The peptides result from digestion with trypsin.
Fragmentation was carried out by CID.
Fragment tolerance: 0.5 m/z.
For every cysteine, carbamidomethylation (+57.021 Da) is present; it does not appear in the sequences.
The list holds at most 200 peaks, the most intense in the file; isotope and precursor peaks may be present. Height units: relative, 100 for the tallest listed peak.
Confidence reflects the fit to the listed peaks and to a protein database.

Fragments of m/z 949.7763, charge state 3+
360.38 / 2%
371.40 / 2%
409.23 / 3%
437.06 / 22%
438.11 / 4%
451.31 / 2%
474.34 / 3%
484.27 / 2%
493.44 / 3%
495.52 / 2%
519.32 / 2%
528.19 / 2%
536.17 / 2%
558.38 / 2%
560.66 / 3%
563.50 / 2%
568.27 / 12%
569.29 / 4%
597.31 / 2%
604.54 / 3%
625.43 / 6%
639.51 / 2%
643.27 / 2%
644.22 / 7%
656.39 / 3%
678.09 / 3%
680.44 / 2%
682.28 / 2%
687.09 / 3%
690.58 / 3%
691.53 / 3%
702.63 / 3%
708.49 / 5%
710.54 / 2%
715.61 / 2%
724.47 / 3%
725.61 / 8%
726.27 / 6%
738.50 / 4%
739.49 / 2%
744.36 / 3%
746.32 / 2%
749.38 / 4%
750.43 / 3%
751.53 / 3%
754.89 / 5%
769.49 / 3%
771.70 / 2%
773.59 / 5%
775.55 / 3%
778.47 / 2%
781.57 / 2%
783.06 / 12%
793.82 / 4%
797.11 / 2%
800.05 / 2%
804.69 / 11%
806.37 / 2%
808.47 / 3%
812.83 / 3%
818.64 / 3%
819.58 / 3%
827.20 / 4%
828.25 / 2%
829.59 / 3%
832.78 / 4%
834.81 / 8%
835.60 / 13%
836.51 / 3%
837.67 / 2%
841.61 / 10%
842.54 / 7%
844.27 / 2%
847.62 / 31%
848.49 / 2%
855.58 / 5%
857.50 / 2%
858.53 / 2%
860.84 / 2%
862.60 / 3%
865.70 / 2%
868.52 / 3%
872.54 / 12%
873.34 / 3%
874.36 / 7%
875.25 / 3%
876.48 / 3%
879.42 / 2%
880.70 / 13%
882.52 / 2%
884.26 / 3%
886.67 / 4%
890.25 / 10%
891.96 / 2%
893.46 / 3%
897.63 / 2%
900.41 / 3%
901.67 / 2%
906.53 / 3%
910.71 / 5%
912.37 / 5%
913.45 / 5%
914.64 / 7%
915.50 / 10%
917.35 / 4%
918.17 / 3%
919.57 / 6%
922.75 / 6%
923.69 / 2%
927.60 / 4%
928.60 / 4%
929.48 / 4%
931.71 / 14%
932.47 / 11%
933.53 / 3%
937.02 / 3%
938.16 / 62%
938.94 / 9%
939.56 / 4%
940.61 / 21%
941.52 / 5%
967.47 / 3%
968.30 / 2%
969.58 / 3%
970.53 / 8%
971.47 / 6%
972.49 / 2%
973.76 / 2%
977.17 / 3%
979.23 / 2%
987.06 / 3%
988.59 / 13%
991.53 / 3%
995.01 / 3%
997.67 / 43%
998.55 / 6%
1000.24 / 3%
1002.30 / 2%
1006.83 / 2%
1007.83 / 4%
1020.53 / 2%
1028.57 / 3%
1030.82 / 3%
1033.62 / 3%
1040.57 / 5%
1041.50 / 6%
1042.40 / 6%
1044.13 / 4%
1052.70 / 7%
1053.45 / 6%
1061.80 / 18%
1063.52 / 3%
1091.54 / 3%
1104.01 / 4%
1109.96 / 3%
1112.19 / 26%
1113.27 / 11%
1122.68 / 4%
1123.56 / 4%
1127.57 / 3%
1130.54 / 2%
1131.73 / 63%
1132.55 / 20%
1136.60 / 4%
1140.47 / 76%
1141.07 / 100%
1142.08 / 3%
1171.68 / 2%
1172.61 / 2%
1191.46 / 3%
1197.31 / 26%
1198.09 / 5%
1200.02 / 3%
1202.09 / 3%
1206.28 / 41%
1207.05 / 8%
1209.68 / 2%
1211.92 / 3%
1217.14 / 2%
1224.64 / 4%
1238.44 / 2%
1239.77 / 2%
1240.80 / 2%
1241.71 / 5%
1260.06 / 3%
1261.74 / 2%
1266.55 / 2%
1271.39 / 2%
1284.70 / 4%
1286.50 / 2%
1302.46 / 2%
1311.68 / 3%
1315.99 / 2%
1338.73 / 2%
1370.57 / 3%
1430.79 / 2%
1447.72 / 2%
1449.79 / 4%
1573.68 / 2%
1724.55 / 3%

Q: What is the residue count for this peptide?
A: Number of residues: 24.

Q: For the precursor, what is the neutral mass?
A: 2846.307 Da. Working: subtract the proton mass 1.00728 from the m/z, then multiply by 3.

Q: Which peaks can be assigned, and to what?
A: 775.55 [y6]; 872.54 [y7]; 1171.68 [y9]; 1449.79 [y11]; 725.61 [y11²⁺]; 783.06 [y12²⁺]; 890.25 [y14²⁺]; 940.61 [y15²⁺]; 997.67 [y16²⁺]; 1061.80 [y17²⁺]; 1112.19 [y18²⁺]; 1140.47 [y19²⁺]; 1206.28 [y20²⁺]; 804.69 [y20³⁺]; 847.62 [y21³⁺]; 880.70 [y22³⁺]; 568.27 [b5]; 625.43 [b6]; 726.27 [b7]; 1131.73 [y19-H2O²⁺]; 1197.31 [y20-H2O²⁺]; 841.61 [y21-H2O³⁺]; 437.06 [b4 or y7²⁺]; 931.71 [y15-H2O²⁺ or b16²⁺]; 988.59 [b17²⁺ or y16-H2O²⁺]; 569.29 [b5+i]; 873.34 [y7+i]; 1172.61 [y9+i]

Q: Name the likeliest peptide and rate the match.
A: (pyro)-QPVEMGTQNTDVDYDWIPKETLER
Probability: 99%

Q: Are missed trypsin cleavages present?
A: 1 in total, after K19.

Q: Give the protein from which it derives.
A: Translocon-associated protein subunit alpha (A0A8W8JT40), residues 250 to 273 (other genes whose proteins hold it: 4).